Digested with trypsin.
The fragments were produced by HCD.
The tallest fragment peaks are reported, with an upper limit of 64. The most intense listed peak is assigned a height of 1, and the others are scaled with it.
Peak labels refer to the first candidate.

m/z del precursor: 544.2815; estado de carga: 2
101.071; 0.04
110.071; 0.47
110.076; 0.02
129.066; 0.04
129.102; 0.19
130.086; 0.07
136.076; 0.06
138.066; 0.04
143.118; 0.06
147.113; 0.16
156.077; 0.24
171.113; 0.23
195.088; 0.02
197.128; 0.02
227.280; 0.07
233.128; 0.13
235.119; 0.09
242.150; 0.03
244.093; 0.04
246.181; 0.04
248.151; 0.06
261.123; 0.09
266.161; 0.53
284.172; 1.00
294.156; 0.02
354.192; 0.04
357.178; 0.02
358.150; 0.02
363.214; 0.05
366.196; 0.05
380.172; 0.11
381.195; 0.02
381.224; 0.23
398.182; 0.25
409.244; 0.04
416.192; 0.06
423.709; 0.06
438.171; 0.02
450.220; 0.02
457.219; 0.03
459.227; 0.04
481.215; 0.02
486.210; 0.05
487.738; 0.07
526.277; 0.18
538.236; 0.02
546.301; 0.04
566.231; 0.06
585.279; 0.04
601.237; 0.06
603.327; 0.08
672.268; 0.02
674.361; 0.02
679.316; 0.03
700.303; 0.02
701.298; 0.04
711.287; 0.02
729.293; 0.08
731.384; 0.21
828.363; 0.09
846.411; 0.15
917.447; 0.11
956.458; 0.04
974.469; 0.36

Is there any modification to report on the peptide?
Nope.

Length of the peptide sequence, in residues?
Its length is 11 residues.

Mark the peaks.
imm. H (110.071); y10 (974.469); b2 (171.113); y7 (731.384); y1-H2O (129.102); y1 (147.113); y8 (846.411); y9 (917.447); y5 (603.327); y10^2+ (487.738); y1-NH3 (130.086); imm. Y (136.076); y8^2+ (423.709); a2 (143.118); y7^2+ (366.196); y3 (409.244); y4 (546.301); int GAD (244.093); y10-H2O (956.458); y2 (246.181); y9^2+ (459.227); b8 (679.316); b3 (242.150); int GHYV (457.219); y6 (674.361); y9-H2O^2+ (450.220); b4 (357.178); int GHY (358.150)

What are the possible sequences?
IGADGAGHYVK
Confidence: very strong

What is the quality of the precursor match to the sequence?
The calculated m/z comes out at 544.2802, for an error of +2.4 ppm.